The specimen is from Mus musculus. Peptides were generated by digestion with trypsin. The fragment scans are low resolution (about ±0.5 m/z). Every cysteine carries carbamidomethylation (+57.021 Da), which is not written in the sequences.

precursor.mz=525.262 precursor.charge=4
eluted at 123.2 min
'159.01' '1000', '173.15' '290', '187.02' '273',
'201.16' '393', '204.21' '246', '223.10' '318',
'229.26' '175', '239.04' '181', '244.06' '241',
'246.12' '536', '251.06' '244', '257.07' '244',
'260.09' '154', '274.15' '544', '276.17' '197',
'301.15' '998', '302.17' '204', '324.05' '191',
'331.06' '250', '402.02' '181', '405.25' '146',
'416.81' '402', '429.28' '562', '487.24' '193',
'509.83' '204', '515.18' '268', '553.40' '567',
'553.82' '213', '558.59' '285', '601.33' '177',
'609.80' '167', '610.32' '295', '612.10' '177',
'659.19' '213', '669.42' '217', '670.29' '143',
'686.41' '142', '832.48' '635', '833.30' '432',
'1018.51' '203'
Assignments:
- 204.21: y2+ +GK
- 301.15: y3+ +P
- 429.28: y4+ +K
- 832.48: y7+ +FQQ
- 416.81: y7++
- 1018.51: y8+ +W
- 509.83: y8++
- 553.40: y9++ +S
- 610.32: y10++ +L
- 402.02: b4+
- 515.18: b5+ +I
- 187.02: y2-NH3+
- 487.24: a5+
- 833.30: y7+ 13C
Possible peptides: {"ASQDIN(+0.98)SYLSWFQQKPGK": "fair, 75%", "ASQDINSYLSWFQQ(+0.98)KPGK": "speculative, 15%", "ASQDINSYLSWFQ(+0.98)QKPGK": "speculative, 5%"}
Positional isomers that this scan does not fully resolve.
Observed mass: 2097.019 Da